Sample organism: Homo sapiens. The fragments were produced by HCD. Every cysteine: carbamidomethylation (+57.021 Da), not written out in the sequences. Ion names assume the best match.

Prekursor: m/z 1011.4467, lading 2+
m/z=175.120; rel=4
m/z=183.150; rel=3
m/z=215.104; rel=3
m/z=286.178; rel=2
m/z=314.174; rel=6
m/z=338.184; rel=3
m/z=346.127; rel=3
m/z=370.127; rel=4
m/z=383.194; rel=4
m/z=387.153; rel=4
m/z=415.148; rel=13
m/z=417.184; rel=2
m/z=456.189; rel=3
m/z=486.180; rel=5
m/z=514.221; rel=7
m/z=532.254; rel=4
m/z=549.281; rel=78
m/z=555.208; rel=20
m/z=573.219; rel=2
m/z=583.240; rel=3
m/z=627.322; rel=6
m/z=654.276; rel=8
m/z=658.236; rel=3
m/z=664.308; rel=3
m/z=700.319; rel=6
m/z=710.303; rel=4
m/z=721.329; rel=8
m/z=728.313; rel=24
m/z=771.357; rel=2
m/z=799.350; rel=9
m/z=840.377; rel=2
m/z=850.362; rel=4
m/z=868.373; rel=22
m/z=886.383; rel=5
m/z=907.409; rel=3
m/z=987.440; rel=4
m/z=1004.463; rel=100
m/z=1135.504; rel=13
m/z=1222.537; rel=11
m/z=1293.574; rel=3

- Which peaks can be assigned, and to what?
  175.12 y1, 338.18 y2, 549.28 y4, 664.31 y5, 721.33 y6, 907.41 y7, 1004.46 y8, 1135.50 y9, 1222.54 y10, 1293.57 y11, 532.25 y4-NH3, 987.44 y8-NH3, 456.19 PWGD internal

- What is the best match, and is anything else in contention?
  VVCPICASMPWGDPNYR (prob. 90%)

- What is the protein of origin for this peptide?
  E3 ubiquitin-protein ligase RNF114 (RNF114, Q9Y508), residues 171 to 187.

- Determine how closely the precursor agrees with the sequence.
  That is an error of -8.4 ppm, since the calculated m/z is 1011.4552.